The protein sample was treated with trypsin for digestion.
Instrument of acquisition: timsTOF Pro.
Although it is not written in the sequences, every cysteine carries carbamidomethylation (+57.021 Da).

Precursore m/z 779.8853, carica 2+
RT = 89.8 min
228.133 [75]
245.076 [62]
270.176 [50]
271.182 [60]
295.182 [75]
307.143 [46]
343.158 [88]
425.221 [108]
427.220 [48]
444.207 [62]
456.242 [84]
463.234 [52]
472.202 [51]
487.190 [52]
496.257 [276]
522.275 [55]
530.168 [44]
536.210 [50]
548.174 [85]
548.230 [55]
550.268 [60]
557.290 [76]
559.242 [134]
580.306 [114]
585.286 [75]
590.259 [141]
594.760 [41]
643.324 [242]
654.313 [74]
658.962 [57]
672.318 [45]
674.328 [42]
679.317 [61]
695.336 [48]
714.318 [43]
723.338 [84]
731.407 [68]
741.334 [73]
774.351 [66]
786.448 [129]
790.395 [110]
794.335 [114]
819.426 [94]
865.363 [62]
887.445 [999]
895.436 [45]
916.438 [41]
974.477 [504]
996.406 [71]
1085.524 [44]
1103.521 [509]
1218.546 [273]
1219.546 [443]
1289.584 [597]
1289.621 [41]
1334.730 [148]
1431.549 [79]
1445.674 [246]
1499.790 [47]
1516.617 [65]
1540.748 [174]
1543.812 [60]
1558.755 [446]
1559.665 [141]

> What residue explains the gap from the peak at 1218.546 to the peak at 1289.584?
The gap amounts to 71.038; the matching residue is alanine (A) at residue mass 71.037.

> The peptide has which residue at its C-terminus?
Lysine (K)

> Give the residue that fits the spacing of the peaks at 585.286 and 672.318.
The observed gap, 87.032, agrees with the residue mass of serine (S), 87.032.

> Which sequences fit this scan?
IGVADESPFFAMFK
Match probability: 99%

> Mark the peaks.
{"int(GVA)": 228.13, "int(DE)": 245.08, "int(GVAD)": 343.16, "y3": 425.22, "b5": 456.24, "int(PFFA)": 463.23, "y4": 496.26, "a6": 557.29, "b6": 585.29, "y5": 643.32, "b7-H2O": 654.31, "b7": 672.32, "y13++": 723.34, "y6": 790.40, "y7": 887.45, "b9": 916.44, "y8": 974.48, "y9": 1103.52, "y10": 1218.55, "y11": 1289.58, "y13": 1445.67, "precursor": 1558.76}

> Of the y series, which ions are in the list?
y3, y4, y5, y6, y7, y8, y9, y10, y11 and y13.

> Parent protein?
Lipocalin 15 (A0A8C1VYN9, Cyprinus carpio), residues 42 to 55 (other genes whose proteins hold it: 3).